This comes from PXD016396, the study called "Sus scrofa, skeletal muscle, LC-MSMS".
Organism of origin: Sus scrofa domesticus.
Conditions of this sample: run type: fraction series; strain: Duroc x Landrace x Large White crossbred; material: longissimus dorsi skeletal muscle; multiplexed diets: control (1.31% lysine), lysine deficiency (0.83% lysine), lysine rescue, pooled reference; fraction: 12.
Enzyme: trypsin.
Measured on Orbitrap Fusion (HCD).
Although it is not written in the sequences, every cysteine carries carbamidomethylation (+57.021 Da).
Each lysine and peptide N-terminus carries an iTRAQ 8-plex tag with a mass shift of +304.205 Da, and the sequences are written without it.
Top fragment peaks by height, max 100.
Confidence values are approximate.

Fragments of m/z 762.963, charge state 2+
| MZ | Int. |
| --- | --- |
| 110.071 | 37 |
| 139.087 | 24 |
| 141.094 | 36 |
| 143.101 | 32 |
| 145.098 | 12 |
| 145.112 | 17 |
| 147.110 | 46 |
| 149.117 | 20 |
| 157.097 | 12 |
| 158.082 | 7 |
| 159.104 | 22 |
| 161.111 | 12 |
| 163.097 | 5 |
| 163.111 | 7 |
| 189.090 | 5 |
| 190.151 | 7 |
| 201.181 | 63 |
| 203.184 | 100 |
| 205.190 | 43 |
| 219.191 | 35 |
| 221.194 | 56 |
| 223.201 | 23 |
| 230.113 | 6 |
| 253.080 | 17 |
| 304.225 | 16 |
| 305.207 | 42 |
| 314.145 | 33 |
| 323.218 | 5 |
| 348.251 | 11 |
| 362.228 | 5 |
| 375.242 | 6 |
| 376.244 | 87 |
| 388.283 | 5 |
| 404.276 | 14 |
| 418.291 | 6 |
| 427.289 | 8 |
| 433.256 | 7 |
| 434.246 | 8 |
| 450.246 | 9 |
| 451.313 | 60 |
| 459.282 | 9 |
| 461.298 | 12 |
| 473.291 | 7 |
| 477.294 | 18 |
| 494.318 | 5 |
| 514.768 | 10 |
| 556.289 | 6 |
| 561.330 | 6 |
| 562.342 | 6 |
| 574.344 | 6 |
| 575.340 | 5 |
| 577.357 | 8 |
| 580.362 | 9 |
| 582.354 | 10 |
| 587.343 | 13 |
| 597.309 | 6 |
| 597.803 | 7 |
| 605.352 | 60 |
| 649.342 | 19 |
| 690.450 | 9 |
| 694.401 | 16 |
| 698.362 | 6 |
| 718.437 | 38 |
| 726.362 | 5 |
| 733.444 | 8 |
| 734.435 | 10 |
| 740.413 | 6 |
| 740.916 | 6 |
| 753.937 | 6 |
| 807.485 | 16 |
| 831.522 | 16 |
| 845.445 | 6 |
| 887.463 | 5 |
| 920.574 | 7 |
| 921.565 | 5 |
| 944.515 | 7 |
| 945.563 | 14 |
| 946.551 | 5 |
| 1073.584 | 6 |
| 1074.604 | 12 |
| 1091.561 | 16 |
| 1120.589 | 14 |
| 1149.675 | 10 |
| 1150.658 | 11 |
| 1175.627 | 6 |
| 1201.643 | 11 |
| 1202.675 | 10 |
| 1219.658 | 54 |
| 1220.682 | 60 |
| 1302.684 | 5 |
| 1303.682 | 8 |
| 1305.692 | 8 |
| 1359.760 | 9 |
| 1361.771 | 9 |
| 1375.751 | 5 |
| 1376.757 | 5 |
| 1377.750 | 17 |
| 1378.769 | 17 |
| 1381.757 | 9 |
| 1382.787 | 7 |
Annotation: 348.251 (a1), 376.244 (b1), 451.313 (y1), 459.282 (b2-H2O), 477.294 (b2), 562.342 (y2-H2O), 575.340 (y7(2+)), 577.357 (a3), 580.362 (y2), 587.343 (b3-H2O), 605.352 (b3), 694.401 (y3), 718.437 (b4), 807.485 (y4), 831.522 (b5), 920.574 (y5), 945.563 (b6), 1074.604 (b7), 1149.675 (y7)
Peptide: ATQILNEK
How sure: 99%
Modified residues: only the fixed ones; Monoisotopic mass: 1523.9133 Da; Explained intensity: 25%; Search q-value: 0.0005; Observed mass: 1523.911 Da; Peptide ends: one end was not made by the enzyme; Stretches of unproven order: none